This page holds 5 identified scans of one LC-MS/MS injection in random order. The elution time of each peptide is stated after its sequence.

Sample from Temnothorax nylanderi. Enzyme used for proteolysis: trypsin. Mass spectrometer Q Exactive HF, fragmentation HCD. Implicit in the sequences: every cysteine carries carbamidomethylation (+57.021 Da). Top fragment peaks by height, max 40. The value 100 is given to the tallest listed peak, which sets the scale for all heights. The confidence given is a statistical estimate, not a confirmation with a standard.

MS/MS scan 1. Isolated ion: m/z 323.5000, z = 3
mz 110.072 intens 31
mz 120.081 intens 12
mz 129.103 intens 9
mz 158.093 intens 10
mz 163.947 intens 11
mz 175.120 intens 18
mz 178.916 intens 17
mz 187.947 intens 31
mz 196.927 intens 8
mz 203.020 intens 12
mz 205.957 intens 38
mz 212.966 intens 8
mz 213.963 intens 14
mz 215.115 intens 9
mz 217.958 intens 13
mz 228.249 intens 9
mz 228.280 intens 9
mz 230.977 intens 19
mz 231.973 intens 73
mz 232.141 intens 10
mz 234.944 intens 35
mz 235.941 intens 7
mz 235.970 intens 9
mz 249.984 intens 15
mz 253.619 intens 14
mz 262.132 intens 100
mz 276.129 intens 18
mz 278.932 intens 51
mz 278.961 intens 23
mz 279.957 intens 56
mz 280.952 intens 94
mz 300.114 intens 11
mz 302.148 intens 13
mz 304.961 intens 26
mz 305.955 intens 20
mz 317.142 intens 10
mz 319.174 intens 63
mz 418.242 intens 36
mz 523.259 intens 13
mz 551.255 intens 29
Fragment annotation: 175.120 is y1 +R | 232.141 is y2 +G | 319.174 is y3 +S | 418.242 is y4 +V | 317.142 is b2 +CR | 551.255 is b4 +PH | 276.129 is b4++ | 158.093 is y1-NH3 | 215.115 is y2-NH3 | 302.148 is y3-NH3 | 300.114 is b2-NH3 | 523.259 is a4 | 110.072 is imm. H
Best hit: CRPHVSGR
ID confidence: confident
Could also be: none
RT (min): 13.7

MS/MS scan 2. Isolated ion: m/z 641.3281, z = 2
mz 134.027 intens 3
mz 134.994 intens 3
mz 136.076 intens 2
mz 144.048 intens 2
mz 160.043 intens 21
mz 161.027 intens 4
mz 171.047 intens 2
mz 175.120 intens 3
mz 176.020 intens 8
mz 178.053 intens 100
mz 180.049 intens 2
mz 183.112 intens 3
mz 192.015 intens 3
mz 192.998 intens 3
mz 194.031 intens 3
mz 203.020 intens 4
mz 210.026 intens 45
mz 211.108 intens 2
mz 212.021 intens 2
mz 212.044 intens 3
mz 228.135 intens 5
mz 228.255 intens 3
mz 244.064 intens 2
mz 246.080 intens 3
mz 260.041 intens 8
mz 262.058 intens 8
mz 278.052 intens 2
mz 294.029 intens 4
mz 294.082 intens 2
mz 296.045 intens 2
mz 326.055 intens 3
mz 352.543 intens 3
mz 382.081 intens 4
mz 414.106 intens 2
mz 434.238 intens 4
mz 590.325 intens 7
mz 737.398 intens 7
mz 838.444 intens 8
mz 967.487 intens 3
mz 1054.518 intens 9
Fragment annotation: 175.120 is y1 +R | 434.238 is y4 +AST | 590.325 is y6 +GV | 737.398 is y7 +F | 838.444 is y8 +T | 967.487 is y9 +E | 1054.518 is y10 +S | 228.135 is b2 +LN | 211.108 is b2-NH3
Best hit: LNSETFGVASTR
ID confidence: confident
Could also be: none
RT (min): 53.1

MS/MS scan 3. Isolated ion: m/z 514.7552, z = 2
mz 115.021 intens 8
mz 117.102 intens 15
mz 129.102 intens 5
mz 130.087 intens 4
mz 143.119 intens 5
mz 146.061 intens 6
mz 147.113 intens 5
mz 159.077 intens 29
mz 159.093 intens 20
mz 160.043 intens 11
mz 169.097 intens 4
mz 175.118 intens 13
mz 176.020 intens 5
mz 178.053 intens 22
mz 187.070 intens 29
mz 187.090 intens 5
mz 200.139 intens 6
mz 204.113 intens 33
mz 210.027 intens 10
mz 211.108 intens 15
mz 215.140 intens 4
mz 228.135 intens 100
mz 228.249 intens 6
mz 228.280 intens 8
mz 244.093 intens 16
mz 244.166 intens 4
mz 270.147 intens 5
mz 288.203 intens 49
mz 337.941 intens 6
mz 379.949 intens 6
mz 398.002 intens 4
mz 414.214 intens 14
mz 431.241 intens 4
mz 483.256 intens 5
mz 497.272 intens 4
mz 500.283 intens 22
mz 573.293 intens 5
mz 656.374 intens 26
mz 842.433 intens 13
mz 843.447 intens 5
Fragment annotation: 175.118 is y1 +R | 288.203 is y2 +I | 500.283 is y4 +PD | 656.374 is y6 +GV | 842.433 is y8 +GE | 187.070 is b2 +DA | 244.093 is b3 +G | 483.256 is y4-NH3 | 159.077 is a2
Best hit: DAGEGVPDIR
ID confidence: confident
Could also be: none
RT (min): 49.1

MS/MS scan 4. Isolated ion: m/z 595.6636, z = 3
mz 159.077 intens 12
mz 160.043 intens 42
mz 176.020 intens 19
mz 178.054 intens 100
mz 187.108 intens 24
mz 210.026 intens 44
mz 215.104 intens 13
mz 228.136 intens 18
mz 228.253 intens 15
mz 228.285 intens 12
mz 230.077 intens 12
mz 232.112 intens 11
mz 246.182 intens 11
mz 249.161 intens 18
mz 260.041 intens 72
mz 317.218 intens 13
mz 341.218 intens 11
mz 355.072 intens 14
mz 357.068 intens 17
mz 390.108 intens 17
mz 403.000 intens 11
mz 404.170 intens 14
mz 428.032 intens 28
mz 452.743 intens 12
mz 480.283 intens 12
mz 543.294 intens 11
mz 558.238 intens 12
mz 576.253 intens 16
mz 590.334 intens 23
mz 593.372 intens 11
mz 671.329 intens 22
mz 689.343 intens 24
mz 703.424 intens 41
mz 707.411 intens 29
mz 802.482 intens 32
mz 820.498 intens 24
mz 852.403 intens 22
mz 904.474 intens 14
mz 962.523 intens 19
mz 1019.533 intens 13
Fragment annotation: 246.182 is y2 +VK | 317.218 is y3 +A | 480.283 is y4 +Y | 593.372 is y5 +L | 707.411 is y6 +N | 820.498 is y7 +I | 404.170 is b3 +EHH | 576.253 is b5 +AT | 689.343 is b6 +I | 852.403 is b7 +Y | 558.238 is b5-H2O | 671.329 is b6-H2O | 341.218 is int. IIN
Best hit: EHHATIYIINLYAVK
ID confidence: confident
Could also be: none
RT (min): 84.3

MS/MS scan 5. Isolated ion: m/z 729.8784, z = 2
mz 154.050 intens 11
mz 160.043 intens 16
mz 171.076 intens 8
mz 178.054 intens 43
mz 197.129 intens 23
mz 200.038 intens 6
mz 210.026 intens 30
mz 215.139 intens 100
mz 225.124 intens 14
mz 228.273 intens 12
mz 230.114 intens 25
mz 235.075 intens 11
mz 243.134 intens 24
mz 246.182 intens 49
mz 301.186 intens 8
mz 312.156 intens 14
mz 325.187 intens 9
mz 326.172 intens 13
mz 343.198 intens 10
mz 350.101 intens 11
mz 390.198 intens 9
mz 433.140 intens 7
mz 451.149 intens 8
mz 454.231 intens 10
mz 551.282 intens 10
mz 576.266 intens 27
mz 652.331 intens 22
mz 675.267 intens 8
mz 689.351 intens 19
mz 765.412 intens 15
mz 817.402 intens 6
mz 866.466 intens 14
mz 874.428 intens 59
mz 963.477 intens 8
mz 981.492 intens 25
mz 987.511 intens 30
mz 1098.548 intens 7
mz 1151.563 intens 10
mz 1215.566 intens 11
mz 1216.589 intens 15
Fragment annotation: 390.198 is y3 +NEK | 576.266 is y5 +GE | 689.351 is y6 +I | 817.402 is y7 +Q | 874.428 is y8 +G | 987.511 is y9 +L | 243.134 is b2 +EL | 1098.548 is y10-NH3 | 225.124 is b2-H2O | 326.172 is b3-H2O | 454.231 is b4-H2O | 866.466 is b8-NH3 | 215.139 is a2 | 230.114 is int. TQ | 325.187 is int. LTQ-H2O | 343.198 is int. LTQ
Best hit: ELTQLGQIGENEK
ID confidence: confident
Could also be: none
RT (min): 62.4